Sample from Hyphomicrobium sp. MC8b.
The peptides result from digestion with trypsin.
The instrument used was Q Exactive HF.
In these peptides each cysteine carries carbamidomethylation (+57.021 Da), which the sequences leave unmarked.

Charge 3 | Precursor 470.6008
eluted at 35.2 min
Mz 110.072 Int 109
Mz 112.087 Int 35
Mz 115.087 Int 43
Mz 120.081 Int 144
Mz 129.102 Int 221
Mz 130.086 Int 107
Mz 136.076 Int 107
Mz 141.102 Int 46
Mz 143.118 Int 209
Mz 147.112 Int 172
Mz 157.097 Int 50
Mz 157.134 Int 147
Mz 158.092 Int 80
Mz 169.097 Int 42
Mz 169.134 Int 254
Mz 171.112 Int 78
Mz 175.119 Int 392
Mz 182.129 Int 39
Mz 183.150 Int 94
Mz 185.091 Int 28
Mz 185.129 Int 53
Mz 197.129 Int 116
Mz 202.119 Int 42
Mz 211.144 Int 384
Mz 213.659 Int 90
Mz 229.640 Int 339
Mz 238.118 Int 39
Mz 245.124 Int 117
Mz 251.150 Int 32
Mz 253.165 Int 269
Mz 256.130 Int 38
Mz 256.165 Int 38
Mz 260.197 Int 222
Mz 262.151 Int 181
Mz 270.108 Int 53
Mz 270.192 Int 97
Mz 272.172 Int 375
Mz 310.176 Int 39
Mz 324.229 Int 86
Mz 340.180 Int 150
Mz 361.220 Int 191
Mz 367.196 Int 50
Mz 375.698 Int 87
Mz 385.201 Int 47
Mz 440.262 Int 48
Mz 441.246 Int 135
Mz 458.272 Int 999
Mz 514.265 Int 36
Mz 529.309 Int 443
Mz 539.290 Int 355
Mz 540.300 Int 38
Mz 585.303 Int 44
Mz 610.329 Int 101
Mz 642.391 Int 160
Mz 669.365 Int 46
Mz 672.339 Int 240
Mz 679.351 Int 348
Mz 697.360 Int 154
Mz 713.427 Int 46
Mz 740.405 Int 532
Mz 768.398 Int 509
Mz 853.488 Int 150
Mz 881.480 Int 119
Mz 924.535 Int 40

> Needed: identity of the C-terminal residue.
It is arginine (R).

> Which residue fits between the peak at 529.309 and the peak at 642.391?
Gap 113.082: leucine or isoleucine (L/I), residue mass 113.084.

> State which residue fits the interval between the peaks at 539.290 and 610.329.
The spacing comes out at 71.039. That corresponds to alanine (A), residue mass 71.037.

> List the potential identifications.
IRPGDASALAPVSR (very strong, 99%)

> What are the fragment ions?
112.087 immonium R-NH3; 141.102 internal AP-CO; 157.134 internal AL-CO; 158.092 y1-NH3+; 169.097 internal AP; 169.134 internal PV-CO; 175.119 y1+; 185.129 internal AL; 197.129 internal PV; 229.640 y4++; 245.124 y2-NH3+; 253.165 b2-NH3+; 256.165 internal ALA; 262.151 y2+; 270.108 internal PGD; 270.192 b2+; 340.180 b7-H2O++; 361.220 y3+; 375.698 b8-H2O++; 440.262 y4-H2O+; 441.246 b9++; 458.272 y4+; 529.309 y5+; 539.290 b5+; 610.329 b6+; 642.391 y6+; 669.365 a7+; 679.351 b7-H2O+; 697.360 b7+; 713.427 y7+; 740.405 a8+; 768.398 b8+; 853.488 y9-H2O+; 881.480 b9+

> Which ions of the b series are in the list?
b2, b5, b6, b7, b8 and b9.

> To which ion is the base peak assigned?
Identity of m/z 458.272: y4+ - the last 4 residues (PVSR), charge 1+.

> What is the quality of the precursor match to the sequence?
The calculated m/z comes out at 470.6002, for an error of +1.4 ppm.

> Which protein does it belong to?
MotA/TolQ/ExbB proton channel family protein (SAMN04488557_0841, A0A1I7MZH6, Hyphomicrobium facile), residues 4 to 17.